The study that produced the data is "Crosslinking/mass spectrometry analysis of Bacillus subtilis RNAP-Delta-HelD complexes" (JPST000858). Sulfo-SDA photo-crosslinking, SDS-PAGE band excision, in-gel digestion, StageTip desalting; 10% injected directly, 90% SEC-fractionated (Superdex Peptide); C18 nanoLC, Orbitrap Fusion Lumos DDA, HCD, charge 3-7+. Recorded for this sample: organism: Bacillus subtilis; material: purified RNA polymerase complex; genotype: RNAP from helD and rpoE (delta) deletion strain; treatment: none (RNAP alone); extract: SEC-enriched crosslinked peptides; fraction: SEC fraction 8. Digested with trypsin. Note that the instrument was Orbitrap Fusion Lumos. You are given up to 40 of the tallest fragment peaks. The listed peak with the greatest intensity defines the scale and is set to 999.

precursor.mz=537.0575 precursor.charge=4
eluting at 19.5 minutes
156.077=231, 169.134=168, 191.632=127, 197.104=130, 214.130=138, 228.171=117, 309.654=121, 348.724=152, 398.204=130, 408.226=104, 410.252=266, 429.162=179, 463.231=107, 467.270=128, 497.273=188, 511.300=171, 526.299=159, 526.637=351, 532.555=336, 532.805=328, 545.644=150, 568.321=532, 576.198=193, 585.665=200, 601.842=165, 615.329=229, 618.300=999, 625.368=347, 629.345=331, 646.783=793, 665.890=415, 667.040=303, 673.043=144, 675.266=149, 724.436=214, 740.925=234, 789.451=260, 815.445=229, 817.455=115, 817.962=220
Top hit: GRPVTGPGNRPLKSLSHMLK
Reliability: near certain
Chemical formula: C93H161N31O25S | Theoretical neutral mass: 2144.2001 Da | Precursor error: +0.4 ppm | Intensity explained: 52% | Bonds covered: 11 of 19 | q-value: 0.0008 | Order not shown by the fragments: G1-R2, P3-V4, G8-L12, S14-L15, S16-H17
Annotation: {"197.104": "b2-NH3", "214.130": "b2", "408.226": "y7 2+", "410.252": "b4", "511.300": "b5", "526.637": "y14 3+", "532.555": "prec-H2O 4+", "532.805": "prec-NH3 4+", "545.644": "y15 3+", "568.321": "b6", "585.665": "b17 3+", "601.842": "b12 2+", "615.329": "y5", "629.345": "b18 3+", "665.890": "b13 2+", "667.040": "b19 3+", "740.925": "y13 2+", "789.451": "y14 2+", "815.445": "y7", "817.962": "y15 2+"}